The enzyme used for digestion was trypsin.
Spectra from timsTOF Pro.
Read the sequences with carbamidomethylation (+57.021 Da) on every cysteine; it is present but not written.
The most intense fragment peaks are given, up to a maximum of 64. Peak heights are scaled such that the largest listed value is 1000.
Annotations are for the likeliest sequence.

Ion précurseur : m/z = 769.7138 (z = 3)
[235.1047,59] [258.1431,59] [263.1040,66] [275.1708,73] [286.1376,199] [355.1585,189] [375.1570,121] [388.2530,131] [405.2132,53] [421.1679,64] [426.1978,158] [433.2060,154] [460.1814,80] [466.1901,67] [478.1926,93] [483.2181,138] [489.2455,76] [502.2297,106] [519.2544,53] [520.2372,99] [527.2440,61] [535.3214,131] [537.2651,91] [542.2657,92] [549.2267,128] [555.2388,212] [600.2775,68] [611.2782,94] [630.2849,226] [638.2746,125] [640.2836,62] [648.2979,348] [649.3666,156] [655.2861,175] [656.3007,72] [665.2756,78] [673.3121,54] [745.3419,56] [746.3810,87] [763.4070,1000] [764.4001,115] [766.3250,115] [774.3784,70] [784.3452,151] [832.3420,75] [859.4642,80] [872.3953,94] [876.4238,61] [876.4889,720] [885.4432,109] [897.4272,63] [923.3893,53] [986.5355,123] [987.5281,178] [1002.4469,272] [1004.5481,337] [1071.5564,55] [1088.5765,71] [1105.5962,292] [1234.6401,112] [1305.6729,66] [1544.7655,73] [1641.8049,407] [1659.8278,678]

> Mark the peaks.
763.4070 is y6, 876.4889 is y7, 1659.8278 is y14, 1641.8049 is y14-H2O, 648.2979 is b6, 1004.5481 is y8, 1105.5962 is y9, 1002.4469 is b9, 630.2849 is b6-H2O, 555.2388 is int(PQEAE), 286.1376 is b3, 355.1585 is int(PQE), 987.5281 is y8-NH3, 426.1978 is int(PQEA), 649.3666 is y5, 433.2060 is b4, 483.2181 is int(QPQE), 388.2530 is y3, 535.3214 is y4, 1234.6401 is y10, 885.4432 is y15-H2O²⁺, 502.2297 is b5-H2O, 520.2372 is b5, 478.1926 is int(DFSQ), 746.3810 is y6-NH3, 859.4642 is y7-NH3, 489.2455 is int(INNF), 1544.7655 is y13-H2O, 275.1708 is y2, 1088.5765 is y9-NH3, 1305.6729 is y11, 235.1047 is int(FS), 258.1431 is a3, 745.3419 is b7, 405.2132 is a4

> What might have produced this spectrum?
AVDFSQPQEAETQINNFIQK (near certain)

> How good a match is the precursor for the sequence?
We calculate m/z 769.7132, so the error is +0.7 ppm.